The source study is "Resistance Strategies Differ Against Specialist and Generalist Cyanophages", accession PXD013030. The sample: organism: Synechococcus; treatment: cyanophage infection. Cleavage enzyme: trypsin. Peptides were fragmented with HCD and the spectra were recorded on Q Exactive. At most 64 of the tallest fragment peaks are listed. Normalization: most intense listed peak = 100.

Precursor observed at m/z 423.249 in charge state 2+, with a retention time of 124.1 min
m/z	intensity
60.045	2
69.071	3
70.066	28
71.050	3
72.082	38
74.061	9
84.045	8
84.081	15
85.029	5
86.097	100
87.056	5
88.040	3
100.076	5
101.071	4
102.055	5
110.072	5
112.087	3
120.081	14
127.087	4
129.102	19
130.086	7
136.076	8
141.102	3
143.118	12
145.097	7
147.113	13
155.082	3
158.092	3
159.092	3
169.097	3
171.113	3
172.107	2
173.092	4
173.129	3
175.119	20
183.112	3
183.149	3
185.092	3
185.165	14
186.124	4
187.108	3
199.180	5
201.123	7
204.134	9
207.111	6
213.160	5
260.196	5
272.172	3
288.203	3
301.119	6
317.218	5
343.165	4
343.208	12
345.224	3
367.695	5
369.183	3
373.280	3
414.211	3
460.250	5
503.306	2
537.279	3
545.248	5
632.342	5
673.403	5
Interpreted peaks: 147.113 is y1, 260.196 is y2, 373.280 is y3, 673.403 is y5, 173.092 is b2, 129.102 is y1-H2O, 130.086 is y1-NH3, 155.082 is b2-H2O, 145.097 is a2, 414.211 is internal-NWL, 74.061 is Imm-T, 84.081 is Imm-K-NH3, 86.097 is Imm-L/I, 87.056 is Imm-N, 159.092 is Imm-W
Likeliest peptide: ATNWLLK
Estimated probability: 95%
Not ruled out: none in contention
Elemental formula: C40H64N10O10 | Bonds covered: 4 of 6 | Observed mass: 844.483 Da